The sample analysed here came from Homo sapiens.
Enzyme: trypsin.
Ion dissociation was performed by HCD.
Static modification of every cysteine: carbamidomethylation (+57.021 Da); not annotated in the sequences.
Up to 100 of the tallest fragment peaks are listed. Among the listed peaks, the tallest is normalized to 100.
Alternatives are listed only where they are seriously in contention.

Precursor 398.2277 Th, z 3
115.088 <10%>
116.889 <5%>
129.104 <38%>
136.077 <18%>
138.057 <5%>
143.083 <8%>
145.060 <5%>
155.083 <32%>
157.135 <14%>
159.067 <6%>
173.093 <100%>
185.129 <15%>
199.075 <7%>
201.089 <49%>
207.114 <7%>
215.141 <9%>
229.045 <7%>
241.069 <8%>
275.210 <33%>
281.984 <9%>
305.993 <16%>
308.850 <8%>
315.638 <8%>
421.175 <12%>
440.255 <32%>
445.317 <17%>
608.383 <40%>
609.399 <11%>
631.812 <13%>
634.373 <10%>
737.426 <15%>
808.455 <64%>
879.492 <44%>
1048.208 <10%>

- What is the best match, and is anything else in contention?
  AEIAAEYGIKK
Conf.: very strong

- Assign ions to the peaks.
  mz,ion
115.088,internal AA-CO
129.104,y1-H2O
136.077,Y immonium
143.083,internal AA
157.135,internal IA-CO
173.093,a2
185.129,internal IA
201.089,b2
275.210,y2
421.175,internal AEYG
440.255,y8++
445.317,y4
608.383,y5
737.426,y6
808.455,y7
879.492,y8

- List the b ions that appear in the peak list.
  b2.

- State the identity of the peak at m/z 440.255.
  m/z: 440.255 | Ion: y8++ | Description: the last 8 residues (AAEYGIKK), charge 2+

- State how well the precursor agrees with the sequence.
  Compared with the calculated m/z (398.2239), the error amounts to +9.5 ppm.